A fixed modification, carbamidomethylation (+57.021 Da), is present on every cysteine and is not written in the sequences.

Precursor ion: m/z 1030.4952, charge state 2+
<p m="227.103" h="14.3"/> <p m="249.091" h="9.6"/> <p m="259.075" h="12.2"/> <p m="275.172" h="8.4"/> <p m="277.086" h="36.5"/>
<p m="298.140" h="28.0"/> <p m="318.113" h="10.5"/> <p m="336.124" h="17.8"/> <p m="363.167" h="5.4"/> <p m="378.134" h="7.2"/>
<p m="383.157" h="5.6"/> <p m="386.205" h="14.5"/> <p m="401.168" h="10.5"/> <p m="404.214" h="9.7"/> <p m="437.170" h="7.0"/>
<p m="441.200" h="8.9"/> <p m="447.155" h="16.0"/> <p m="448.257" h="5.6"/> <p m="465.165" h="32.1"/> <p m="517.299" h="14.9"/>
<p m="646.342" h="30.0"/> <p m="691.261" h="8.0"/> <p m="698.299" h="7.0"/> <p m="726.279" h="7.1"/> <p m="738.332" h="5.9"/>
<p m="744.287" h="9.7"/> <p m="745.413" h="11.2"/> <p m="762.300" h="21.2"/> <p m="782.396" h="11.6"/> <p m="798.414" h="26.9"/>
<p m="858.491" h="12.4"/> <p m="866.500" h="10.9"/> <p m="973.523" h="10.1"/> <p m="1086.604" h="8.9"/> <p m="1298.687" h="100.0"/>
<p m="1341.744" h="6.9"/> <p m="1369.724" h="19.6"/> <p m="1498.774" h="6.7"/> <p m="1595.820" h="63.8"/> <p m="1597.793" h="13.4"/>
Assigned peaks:
* 227.103 = int(EP)
* 249.091 = int(TM(ox))
* 259.075 = int(M(ox)E-H2O)
* 275.172 = y2
* 277.086 = int(M(ox)E)
* 298.140 = int(PEA)
* 318.113 = b3-H2O
* 336.124 = b3
* 378.134 = int(TM(ox)E)
* 386.205 = y3-H2O
* 401.168 = b4-CH4SO
* 404.214 = y3
* 437.170 = a4
* 441.200 = int(PDLD)
* 447.155 = b4-H2O
* 465.165 = b4
* 517.299 = y4
* 646.342 = y5
* 691.261 = b6
* 698.299 = b7-CH4SO
* 744.287 = b7-H2O
* 745.413 = y6
* 762.300 = b7
* 798.414 = y14++
* 858.491 = y7
* 973.523 = y8
* 1086.604 = y9
* 1298.687 = y11
* 1369.724 = y12
* 1498.774 = y13
* 1595.820 = y14
Best candidate: STM(ox)EPEAPDLDLVEIEQK - confident
Theoretical neutral mass: 2058.9667 Da
Bonds covered: 13 of 17
Measured neutral mass: 2058.976 Da
Order not shown by the fragments: S1-M3, P8-D9, Q17-K18

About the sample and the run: The sample derives from Homo sapiens. Precursors were fragmented using HCD.